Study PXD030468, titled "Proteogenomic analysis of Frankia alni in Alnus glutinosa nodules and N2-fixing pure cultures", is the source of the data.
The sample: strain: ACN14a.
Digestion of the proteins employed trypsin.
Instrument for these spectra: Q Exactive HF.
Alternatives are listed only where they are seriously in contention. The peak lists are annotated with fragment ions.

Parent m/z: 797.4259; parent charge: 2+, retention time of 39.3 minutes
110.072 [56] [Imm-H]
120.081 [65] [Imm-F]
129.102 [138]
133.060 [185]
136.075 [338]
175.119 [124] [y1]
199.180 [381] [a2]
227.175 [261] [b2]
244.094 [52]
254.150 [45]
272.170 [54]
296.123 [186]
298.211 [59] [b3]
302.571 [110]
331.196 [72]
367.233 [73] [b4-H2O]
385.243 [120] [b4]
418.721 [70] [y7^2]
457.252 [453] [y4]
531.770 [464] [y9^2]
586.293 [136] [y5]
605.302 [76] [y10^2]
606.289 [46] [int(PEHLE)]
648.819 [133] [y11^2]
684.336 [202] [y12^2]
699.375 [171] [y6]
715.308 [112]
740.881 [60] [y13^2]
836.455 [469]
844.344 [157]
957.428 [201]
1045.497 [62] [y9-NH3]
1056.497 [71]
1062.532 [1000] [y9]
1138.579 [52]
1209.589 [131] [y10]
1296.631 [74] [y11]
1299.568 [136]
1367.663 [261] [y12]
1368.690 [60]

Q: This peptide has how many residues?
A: Residue count: 14.

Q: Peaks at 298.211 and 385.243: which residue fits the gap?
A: They sit 87.032 apart, and that matches serine (S) (residue mass 87.032).

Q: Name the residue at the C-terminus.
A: Arginine [R].

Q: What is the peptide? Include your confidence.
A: IIASFPEHLEPGQR - 0.99

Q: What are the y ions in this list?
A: y1, y4, y5, y6, y7, y9, y10, y11, y12 and y13.